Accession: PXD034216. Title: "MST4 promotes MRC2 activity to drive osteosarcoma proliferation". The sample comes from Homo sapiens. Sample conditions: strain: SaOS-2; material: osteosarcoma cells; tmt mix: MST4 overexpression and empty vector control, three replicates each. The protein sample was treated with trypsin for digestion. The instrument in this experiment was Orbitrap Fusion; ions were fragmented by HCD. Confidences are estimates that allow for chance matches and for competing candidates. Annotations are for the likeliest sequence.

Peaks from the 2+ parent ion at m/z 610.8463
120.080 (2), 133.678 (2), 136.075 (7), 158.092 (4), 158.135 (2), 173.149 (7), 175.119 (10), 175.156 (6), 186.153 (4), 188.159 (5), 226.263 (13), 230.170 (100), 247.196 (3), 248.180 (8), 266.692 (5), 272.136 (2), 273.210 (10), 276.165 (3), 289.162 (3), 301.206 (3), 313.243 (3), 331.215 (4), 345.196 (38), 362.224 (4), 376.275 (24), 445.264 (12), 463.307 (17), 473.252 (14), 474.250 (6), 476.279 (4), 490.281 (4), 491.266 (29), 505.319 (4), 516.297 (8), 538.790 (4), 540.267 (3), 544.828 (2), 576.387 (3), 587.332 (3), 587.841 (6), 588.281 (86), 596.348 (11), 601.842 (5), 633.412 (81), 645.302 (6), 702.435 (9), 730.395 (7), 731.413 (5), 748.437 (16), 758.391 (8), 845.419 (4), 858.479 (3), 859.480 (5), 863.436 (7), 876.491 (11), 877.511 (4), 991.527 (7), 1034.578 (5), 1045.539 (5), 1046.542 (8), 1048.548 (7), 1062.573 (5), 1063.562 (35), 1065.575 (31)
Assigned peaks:
376.275,y1 +K(tmt)
576.387,y3 +SL
633.412,y4 +G
748.437,y5 +D
473.252,b2 +(tmt)-NE
588.281,b3 +D
645.302,b4 +G
845.419,b6 +SL
731.413,y5-NH3
445.264,a2
601.842,precursor-H2O^2
230.170,tag ion
Top hit: (tmt)-NEDGSLK(tmt)
Assignment confidence: 55%
Other candidates: (tmt)-NEDGLSK(tmt) - 25%
These differ by one swap of neighbours.
Neutral mass: 1219.678 Da